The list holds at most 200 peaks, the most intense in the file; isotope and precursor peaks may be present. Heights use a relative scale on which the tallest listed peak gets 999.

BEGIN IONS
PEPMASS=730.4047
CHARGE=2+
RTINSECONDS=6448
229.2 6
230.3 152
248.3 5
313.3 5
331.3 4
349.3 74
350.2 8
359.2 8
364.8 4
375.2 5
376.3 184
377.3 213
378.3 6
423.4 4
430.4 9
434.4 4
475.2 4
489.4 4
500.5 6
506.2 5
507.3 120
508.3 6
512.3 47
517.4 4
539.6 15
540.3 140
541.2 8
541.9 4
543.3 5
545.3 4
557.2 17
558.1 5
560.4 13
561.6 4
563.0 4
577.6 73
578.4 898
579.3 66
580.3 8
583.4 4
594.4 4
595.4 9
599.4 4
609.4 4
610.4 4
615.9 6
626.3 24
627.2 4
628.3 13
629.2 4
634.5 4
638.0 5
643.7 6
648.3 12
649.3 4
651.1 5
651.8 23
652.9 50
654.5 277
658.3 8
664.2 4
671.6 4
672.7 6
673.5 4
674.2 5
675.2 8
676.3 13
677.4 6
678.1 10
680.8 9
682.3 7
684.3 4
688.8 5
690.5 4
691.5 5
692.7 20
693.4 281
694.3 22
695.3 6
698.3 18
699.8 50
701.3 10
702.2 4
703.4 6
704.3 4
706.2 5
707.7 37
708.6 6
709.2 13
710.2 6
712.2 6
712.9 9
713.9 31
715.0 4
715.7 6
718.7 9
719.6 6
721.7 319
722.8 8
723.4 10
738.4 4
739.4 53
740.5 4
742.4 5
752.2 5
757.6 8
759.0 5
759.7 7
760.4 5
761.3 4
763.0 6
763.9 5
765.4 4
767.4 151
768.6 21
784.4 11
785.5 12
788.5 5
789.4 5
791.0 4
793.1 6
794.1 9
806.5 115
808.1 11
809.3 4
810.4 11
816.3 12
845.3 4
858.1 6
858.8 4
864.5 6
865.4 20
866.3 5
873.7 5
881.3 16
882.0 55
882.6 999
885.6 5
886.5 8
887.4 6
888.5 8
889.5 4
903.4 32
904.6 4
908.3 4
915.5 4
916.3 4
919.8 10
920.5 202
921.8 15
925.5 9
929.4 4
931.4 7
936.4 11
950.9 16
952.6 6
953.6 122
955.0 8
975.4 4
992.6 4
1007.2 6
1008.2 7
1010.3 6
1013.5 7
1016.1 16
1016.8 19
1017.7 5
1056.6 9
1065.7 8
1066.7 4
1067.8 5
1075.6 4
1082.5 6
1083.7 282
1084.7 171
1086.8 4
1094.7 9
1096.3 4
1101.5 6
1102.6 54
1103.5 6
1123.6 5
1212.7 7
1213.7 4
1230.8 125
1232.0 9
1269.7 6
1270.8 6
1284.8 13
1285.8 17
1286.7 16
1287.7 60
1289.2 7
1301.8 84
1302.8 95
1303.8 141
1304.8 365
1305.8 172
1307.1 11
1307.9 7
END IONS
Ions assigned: [(376.3, "y1 +K(+229.16)"), (507.3, "y2 +M"), (578.4, "y3 +A"), (693.4, "y4 +D"), (806.5, "y5 +I"), (920.5, "y6 +N"), (1083.7, "y7 +Y"), (377.3, "b1 +(+229.16)-F"), (540.3, "b2 +Y"), (654.5, "b3 +N"), (767.4, "b4 +I"), (882.6, "b5 +D"), (953.6, "b6 +A"), (903.4, "y6-NH3"), (865.4, "b5-NH3"), (349.3, "a1"), (512.3, "a2"), (626.3, "a3"), (739.4, "a4"), (721.7, "p-H2O^2"), (378.3, "b1 13C"), (508.3, "y2 13C"), (541.2, "b2 13C"), (579.3, "y3 13C"), (694.3, "y4 13C"), (866.3, "b5-NH3 13C"), (904.6, "y6-NH3 13C"), (1084.7, "y7 13C")]
Best match: (+229.16)-FYNIDAMK(+229.16)
Certainty: 99%
Calculated monoisotopic mass: 1458.7947 Da; Error: +0.1 ppm; Cleavages seen: 7 of 7; Precursor neutral mass: 1458.795 Da; Residues the ladder does not order: none

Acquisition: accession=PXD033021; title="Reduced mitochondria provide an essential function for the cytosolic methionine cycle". Derived from Paratrimastix pyriformis. Sample details: material: cells; tmt channels: differential centrifugation subcellular fractions (LOPIT). Digestion of the proteins employed trypsin. Acquired on Orbitrap Fusion with CID. The fragment scans are low resolution (about ±0.5 m/z).